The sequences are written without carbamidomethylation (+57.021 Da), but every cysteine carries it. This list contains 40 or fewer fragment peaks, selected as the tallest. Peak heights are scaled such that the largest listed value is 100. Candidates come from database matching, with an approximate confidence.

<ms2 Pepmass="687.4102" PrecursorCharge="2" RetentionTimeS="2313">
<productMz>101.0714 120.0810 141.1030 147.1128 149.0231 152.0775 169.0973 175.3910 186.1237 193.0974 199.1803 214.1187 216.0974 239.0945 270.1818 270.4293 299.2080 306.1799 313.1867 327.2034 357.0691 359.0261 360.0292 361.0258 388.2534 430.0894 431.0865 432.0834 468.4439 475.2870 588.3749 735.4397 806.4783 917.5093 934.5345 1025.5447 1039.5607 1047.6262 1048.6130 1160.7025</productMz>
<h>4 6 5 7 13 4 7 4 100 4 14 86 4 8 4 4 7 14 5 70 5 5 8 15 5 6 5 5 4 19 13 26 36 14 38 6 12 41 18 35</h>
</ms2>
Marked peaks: 101.0714 Imm-Q; 120.0810 Imm-F; 147.1128 y1; 186.1237 a2; 214.1187 b2; 216.0974 int SQ; 299.2080 a3; 313.1867 int LQA; 327.2034 b3; 388.2534 y3; 475.2870 y4; 588.3749 y5; 735.4397 y6; 806.4783 y7; 917.5093 y8-17; 934.5345 y8; 1047.6262 y9; 1160.7025 y10
Sequence: NVLLQAFISQLK
Confidence in the match: 0.99
Other candidates: n/a
Mods: none
Molecular formula: C64H108N16O17
Share of listed intensity explained: 75%
Bond coverage: 9 of 11
From protein: U5 small nuclear ribonucleoprotein 200 kDa helicase (SNRNP200, O75643)
Species: Homo sapiens

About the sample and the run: Sample origin: Homo sapiens. The sample: run type: fraction series; strain: Hep3B; material: cells; health: hepatocellular carcinoma; method: Q Exactive, data-dependent LC-MS/MS; fraction: fraction 24. Precursors were fragmented using HCD.